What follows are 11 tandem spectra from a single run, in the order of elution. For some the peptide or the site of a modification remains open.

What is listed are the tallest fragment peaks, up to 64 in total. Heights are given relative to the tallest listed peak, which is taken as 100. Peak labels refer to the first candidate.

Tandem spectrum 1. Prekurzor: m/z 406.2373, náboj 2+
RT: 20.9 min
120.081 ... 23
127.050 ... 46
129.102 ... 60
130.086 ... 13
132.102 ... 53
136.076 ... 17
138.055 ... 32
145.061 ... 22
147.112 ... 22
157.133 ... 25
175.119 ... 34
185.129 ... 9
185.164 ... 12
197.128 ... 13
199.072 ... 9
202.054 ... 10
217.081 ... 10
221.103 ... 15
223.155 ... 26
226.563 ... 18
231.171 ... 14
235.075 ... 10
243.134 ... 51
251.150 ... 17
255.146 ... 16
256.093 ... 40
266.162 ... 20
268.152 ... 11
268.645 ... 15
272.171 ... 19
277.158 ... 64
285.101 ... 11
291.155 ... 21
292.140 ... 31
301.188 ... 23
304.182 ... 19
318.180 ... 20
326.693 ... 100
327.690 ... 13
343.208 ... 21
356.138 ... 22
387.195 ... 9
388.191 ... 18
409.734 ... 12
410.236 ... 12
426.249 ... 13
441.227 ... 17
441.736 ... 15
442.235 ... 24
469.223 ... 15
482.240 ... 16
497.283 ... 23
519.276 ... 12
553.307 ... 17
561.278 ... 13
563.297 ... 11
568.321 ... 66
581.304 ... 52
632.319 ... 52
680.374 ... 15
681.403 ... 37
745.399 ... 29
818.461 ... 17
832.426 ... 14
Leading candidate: no reliable match
Neutral mass: 810.460 Da

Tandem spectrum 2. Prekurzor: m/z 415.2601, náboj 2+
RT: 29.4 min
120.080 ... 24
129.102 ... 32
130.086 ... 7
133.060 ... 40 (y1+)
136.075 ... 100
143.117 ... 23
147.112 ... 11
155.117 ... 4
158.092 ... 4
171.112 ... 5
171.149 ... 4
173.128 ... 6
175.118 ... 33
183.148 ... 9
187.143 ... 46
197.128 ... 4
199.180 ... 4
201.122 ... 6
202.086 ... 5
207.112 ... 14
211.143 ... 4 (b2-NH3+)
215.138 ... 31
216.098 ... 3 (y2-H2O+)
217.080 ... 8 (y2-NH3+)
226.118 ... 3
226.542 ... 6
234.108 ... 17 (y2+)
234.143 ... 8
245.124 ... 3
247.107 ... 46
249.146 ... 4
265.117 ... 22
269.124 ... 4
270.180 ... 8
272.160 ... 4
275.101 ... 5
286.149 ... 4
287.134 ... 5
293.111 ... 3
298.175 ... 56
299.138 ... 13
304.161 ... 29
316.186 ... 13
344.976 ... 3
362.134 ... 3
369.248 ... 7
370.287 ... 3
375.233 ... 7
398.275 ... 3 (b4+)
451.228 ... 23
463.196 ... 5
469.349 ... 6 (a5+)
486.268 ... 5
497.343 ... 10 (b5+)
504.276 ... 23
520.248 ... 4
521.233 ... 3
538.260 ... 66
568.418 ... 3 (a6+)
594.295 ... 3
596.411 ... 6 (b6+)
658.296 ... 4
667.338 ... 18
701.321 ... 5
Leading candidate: KVGIVVTN
Confidence in the match: 0.75
Other candidates: n/a
Neutral mass: 828.506 Da

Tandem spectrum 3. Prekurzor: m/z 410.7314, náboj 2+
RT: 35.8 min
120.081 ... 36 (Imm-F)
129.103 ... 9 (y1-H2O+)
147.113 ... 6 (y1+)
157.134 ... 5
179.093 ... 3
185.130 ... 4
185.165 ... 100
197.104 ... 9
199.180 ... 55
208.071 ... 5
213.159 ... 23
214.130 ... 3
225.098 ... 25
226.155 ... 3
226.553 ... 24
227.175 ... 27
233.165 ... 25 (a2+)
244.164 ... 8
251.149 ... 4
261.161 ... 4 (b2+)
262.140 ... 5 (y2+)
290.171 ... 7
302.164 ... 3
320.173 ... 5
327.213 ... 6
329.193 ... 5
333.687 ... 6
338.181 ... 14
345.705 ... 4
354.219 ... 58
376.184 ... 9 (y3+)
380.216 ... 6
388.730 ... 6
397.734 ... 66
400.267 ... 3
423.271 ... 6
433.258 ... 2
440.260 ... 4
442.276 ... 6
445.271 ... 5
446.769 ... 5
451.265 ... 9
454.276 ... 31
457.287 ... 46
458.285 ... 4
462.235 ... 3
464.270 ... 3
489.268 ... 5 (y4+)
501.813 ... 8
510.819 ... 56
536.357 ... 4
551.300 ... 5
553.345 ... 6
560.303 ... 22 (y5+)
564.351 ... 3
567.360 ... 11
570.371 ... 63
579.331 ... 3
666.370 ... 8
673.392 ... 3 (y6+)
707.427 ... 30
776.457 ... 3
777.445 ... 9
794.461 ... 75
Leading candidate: FIAINDK
Confidence in the match: 0.90
Other candidates: n/a
Modified residues: none
Chemical formula: C38H61N9O11
Mass error: -1.0 ppm
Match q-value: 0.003
Neutral mass: 819.448 Da
Termini: one end was not made by the enzyme
Residues the ladder does not order: none

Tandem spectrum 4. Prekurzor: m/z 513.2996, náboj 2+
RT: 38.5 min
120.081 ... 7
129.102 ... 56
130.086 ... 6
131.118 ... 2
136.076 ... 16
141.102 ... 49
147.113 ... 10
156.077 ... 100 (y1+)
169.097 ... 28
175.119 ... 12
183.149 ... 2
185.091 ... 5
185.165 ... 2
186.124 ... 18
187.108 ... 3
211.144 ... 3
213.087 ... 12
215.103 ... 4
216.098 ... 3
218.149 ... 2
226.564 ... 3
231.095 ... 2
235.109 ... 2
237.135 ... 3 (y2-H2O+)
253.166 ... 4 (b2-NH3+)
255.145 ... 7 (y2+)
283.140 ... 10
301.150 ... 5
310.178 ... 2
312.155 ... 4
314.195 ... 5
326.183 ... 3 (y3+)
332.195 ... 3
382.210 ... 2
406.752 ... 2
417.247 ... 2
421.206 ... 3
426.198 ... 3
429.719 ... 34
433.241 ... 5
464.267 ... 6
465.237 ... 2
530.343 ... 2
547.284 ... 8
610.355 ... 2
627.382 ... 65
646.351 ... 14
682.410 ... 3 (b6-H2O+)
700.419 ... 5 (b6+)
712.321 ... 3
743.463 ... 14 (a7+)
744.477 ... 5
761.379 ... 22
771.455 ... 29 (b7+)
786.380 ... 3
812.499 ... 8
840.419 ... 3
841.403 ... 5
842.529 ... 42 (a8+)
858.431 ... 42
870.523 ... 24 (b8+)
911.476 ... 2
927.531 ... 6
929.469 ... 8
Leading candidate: IRVMISAVH
Confidence in the match: 0.30
Other candidates: n/a
Neutral mass: 1024.585 Da

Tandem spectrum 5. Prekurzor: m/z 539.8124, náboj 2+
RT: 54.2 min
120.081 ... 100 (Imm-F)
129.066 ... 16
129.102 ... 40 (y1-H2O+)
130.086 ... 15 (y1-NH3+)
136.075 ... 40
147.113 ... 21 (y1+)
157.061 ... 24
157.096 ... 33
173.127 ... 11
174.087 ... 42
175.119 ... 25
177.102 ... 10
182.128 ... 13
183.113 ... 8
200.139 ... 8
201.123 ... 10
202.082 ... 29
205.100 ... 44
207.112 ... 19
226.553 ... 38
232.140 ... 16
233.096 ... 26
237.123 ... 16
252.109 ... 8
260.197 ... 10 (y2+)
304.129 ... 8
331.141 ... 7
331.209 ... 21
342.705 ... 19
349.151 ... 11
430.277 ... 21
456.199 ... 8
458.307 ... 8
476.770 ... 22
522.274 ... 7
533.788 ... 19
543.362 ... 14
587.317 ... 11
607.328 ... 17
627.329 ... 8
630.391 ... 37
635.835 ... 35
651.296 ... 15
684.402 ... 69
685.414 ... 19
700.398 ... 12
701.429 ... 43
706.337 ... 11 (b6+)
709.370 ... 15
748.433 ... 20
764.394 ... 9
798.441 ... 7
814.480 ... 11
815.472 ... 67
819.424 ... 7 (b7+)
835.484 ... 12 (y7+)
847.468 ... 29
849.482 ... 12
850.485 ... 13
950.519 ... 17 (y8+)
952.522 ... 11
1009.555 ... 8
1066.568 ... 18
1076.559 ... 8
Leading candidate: KDTFDVLLK
Confidence in the match: 0.70
Other candidates: n/a
Neutral mass: 1077.610 Da

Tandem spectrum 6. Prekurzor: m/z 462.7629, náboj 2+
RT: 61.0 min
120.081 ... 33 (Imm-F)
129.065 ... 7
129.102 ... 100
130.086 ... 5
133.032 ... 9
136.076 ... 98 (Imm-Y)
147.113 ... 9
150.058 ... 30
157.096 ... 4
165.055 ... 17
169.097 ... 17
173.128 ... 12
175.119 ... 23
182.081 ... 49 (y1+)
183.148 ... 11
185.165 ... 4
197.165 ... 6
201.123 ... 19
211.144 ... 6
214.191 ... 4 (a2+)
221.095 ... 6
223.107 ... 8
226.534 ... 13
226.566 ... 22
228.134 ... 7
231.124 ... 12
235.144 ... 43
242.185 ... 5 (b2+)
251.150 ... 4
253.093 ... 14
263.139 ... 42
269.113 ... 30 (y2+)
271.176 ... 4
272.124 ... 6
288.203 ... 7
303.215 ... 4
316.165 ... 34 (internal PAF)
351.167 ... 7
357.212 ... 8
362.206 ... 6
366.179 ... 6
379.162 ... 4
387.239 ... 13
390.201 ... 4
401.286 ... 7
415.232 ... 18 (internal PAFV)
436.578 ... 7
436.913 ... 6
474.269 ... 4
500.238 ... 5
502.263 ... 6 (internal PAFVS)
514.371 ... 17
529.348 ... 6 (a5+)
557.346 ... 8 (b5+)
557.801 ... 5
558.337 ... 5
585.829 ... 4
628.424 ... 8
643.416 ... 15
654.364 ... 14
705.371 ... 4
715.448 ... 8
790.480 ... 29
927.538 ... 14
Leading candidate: KIPAFVSY
Confidence in the match: 0.60
Other candidates: n/a
Neutral mass: 923.511 Da

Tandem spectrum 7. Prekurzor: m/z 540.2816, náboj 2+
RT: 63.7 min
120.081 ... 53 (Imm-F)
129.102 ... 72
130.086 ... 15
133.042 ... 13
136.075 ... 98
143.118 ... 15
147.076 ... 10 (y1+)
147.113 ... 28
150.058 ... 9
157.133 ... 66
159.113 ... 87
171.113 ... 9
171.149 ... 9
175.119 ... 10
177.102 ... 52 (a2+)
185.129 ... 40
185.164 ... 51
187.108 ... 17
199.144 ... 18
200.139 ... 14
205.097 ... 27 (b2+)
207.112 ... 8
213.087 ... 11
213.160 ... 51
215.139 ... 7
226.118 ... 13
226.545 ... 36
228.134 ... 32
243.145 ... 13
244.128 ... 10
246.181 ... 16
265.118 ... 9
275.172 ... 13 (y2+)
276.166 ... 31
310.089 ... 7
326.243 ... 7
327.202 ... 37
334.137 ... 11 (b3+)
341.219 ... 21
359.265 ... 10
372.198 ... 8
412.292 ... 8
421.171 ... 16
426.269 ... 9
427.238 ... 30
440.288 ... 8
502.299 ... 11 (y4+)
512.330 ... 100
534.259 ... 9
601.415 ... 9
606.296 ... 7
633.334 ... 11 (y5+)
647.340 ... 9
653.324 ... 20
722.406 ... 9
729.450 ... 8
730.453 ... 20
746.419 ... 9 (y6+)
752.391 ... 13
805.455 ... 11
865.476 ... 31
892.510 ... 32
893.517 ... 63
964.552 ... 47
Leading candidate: GFELMLNKQ
Confidence in the match: 0.75
Other candidates: n/a
Neutral mass: 1078.549 Da

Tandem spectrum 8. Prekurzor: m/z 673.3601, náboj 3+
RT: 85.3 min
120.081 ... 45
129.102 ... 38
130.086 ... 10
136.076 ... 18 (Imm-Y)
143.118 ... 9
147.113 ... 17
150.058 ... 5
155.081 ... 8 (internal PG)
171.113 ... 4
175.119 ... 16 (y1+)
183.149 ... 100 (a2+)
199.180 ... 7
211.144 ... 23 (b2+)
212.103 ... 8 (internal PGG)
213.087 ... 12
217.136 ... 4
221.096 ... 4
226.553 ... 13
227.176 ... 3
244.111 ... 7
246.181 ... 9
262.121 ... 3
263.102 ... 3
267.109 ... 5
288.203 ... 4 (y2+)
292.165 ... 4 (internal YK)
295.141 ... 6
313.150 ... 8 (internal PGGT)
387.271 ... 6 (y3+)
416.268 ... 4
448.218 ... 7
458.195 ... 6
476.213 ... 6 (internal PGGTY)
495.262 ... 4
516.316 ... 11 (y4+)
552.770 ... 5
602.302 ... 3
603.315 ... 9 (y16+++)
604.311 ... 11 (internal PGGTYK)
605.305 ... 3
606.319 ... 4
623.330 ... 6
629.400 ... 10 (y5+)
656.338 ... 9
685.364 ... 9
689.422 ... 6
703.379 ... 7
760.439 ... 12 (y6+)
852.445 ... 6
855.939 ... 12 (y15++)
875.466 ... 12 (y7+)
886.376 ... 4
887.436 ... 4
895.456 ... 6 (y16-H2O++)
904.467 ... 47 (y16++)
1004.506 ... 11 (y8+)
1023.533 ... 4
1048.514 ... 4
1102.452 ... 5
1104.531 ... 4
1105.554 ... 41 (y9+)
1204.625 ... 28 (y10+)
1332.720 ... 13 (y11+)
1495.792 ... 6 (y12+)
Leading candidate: PIPGGTYKVTEDMLEVLR
Confidence in the match: 0.99
Other candidates: n/a
Modified residues: none
Chemical formula: C90H148N22O28S
Mass error: +1.5 ppm
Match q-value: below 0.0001
Neutral mass: 2017.058 Da
Termini: one end was not made by the enzyme
Residues the ladder does not order: P1-I2, G4-T6

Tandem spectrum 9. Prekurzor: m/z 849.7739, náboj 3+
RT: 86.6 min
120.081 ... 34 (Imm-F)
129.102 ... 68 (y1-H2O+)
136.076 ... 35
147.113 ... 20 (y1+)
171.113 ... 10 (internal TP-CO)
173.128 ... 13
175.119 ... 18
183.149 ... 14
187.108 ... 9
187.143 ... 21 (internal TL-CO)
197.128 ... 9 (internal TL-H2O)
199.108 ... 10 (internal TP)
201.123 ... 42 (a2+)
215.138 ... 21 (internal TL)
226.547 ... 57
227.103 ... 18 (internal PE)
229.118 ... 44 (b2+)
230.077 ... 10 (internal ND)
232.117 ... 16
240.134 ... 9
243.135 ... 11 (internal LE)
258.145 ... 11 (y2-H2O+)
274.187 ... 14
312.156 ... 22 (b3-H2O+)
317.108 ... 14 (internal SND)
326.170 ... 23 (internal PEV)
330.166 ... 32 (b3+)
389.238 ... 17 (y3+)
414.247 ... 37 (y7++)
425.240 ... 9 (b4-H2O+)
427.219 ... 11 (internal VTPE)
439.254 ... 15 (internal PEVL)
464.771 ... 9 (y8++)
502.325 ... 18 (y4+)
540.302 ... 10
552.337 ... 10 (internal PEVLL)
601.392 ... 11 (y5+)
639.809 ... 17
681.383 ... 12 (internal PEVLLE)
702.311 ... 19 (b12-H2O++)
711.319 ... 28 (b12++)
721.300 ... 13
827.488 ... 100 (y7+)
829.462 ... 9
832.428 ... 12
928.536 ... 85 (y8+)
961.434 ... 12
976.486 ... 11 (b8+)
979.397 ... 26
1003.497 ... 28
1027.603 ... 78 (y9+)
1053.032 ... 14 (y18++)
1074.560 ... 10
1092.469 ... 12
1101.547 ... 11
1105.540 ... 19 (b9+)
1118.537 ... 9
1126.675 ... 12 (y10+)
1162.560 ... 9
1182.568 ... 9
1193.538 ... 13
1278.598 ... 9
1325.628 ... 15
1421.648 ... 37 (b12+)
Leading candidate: LDTLEEKFESNDVVTPEVLLEK
Confidence in the match: 0.99
Other candidates: n/a
Modified residues: none
Chemical formula: C113H183N25O41
Mass error: -0.2 ppm
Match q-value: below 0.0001
Neutral mass: 2546.300 Da
Termini: one end was not made by the enzyme
Residues the ladder does not order: L1-D2, E5-F8, S10-D12, P16-E17, L20-E21

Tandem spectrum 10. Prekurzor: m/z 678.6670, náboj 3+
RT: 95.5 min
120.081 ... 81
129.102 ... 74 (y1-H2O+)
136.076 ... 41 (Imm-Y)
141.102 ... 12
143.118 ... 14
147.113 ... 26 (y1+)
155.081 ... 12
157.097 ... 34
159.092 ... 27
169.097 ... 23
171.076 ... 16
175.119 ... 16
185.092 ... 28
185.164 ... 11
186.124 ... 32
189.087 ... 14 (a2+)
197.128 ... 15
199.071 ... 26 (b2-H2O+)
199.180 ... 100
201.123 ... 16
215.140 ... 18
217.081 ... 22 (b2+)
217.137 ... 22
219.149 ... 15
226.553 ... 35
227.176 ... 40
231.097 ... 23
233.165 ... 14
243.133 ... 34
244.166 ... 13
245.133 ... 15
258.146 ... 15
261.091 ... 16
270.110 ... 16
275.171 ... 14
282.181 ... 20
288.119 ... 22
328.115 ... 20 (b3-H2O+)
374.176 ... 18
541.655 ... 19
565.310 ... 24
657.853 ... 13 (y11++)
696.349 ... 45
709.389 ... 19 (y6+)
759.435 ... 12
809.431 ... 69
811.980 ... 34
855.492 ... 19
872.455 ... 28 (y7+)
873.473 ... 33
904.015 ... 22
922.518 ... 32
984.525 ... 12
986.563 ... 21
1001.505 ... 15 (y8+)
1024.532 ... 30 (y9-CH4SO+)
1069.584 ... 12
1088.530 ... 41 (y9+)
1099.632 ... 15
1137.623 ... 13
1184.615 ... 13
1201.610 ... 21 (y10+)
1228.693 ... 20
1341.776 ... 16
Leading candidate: ESELEMLLSEYSSIM(ox)KK picked at isotope +1
Confidence in the match: 0.99
Other candidates: n/a
Modified residues: oxidation on M15
Chemical formula: C87H145N19O32S2
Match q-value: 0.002
Neutral mass: 2032.979 Da (M+1 peak)
Residues the ladder does not order: E1-S2, E3-M6, S12-K16

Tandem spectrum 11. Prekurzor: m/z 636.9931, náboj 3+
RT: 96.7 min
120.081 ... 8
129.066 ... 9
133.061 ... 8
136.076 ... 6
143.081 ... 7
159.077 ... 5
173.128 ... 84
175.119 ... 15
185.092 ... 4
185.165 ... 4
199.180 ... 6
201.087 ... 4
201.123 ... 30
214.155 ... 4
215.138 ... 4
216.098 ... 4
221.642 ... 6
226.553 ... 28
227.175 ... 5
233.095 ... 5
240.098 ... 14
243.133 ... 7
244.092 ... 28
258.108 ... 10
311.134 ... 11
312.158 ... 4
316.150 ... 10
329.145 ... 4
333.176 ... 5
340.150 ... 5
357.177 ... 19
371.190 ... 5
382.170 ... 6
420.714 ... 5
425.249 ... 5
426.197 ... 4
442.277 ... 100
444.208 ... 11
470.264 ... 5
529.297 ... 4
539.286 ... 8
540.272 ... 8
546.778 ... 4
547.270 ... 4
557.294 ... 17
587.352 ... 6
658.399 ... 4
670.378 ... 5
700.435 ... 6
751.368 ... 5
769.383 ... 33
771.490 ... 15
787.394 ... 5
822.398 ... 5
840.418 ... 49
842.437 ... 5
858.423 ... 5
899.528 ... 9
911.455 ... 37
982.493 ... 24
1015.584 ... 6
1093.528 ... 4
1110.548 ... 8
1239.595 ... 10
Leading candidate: none found
Neutral mass: 1907.957 Da

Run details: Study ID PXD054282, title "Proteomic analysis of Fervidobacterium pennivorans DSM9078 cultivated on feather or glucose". Taxon: Fervidobacterium pennivorans DSM 9078. Sample conditions: strain: DSM 9078; genome: CP003260. Proteolysis: trypsin. Run on Orbitrap Exploris 480.